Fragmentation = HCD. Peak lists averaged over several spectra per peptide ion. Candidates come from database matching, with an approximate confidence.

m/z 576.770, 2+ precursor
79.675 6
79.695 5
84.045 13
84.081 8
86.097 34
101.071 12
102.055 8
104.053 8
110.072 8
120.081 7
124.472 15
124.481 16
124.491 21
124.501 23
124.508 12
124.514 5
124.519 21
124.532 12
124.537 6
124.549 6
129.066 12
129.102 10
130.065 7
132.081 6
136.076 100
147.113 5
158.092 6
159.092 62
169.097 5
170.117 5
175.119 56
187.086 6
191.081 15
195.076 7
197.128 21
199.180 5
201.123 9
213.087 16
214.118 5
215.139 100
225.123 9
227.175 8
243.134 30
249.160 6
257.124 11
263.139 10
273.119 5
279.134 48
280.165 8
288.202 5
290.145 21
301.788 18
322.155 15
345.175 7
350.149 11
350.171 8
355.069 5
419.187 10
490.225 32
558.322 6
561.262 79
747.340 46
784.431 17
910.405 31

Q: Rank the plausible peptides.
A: EIYWAAEDR (99%)

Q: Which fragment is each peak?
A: 84.05 -> E-H2O immonium, 86.10 -> L/I immonium, 102.06 -> a1+, 136.08 -> Y immonium, 158.09 -> y1-NH3+, 159.09 -> W immonium, 175.12 -> y1+, 215.14 -> a2+, 225.12 -> b2-H2O+, 243.13 -> b2+, 273.12 -> y2-NH3+, 290.15 -> y2+, 322.16 -> internal YW-CO, 350.15 -> internal YW, 419.19 -> y3+, 490.23 -> y4+, 561.26 -> y5+, 747.34 -> y6+, 910.41 -> y7+

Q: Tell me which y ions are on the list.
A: y1, y2, y3, y4, y5, y6 and y7.

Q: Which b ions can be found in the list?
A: b2.